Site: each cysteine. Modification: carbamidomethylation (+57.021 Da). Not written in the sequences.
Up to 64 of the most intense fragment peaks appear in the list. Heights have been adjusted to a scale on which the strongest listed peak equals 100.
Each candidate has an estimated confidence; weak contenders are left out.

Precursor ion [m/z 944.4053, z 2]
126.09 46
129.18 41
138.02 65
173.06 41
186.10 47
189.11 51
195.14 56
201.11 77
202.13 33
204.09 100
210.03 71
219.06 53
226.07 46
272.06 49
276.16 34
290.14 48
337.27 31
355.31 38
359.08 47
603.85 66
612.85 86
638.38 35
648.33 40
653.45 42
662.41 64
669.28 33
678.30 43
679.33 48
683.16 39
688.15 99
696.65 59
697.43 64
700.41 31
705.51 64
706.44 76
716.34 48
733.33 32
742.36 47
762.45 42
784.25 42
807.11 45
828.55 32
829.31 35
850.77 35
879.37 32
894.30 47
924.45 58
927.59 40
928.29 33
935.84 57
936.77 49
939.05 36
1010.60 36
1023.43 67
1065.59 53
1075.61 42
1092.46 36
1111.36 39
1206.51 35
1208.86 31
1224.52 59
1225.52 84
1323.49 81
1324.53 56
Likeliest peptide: GHPQEESEESNVSMASLG
Probability correct: 0.99
Mods: none | Monoisotopic mass: 1886.7952 Da | Share of listed intensity explained: 18% | Bond coverage: 8 of 17 | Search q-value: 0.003 | Protein: Secretogranin-1 (CHGB, P05060) | Taxon: Homo sapiens | Observed mass: 1886.796 Da
Fragment assignments: 189.11 -> y2 | 276.16 -> y3 | 195.14 -> b2 | 678.30 -> b6 | 894.30 -> b8 | 1023.43 -> b9 | 1224.52 -> b11 | 1323.49 -> b12 | 1092.46 -> b10-H2O | 1206.51 -> b11-H2O | 1324.53 -> b12 isotope

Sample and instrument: The specimen is from Homo sapiens. Recorded for this sample: material: cerebrospinal fluid. Enzyme used for proteolysis: trypsin. Spectra were acquired by HCD fragmentation; the instrument was Orbitrap Fusion Lumos. Fragments were measured at unit resolution, so match them within 0.5 m/z.